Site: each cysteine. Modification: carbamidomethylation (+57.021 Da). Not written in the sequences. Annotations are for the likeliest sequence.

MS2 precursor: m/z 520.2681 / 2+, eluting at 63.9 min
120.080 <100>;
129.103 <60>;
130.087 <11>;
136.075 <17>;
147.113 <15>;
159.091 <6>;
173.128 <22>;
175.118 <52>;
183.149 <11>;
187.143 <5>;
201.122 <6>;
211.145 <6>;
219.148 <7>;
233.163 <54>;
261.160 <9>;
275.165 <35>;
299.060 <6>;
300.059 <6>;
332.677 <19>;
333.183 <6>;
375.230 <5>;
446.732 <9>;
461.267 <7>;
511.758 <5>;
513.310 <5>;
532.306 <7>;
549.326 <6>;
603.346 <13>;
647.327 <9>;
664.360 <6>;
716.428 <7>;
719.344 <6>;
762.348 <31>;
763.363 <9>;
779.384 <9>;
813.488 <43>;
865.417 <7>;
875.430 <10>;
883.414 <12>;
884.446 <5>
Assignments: {"y1": 175.118, "y4": 549.326, "y4^2": 275.165, "y5": 664.360, "y5^2": 332.677, "y6": 779.384, "y7^2": 446.732, "b2": 261.160, "b7": 865.417, "y3-NH3": 461.267, "y4-NH3": 532.306, "y5-NH3": 647.327, "y6-NH3": 762.348, "y7-NH3": 875.430, "a2": 233.163, "prec-NH3^2": 511.758, "immonium F": 120.080}
Call: FLDDAFRR (confidence 0.98)
Chemical formula: C47H70N14O13; Calculated monoisotopic mass: 1038.5247 Da; Precursor error: -2.9 ppm; Explained intensity: 56%; Backbone bonds with an ion: 5 of 7; Measured neutral mass: 1038.522 Da

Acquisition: The sample derives from Rattus norvegicus. The study asks how sympathetic neurons affect cardiomyocyte network dynamics and conduction, using neonatal rat cardiomyocyte monocultures and sympathetic stellate neuron–cardiomyocyte co-cultures. Label-free proteomics compared co-cultures with myocyte monocultures. Only the co-culture runs are in this set. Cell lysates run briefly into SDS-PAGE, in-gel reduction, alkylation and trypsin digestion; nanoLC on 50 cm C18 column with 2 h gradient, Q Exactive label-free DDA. Enzymatic digestion was performed using trypsin. The spectra were recorded on Q Exactive.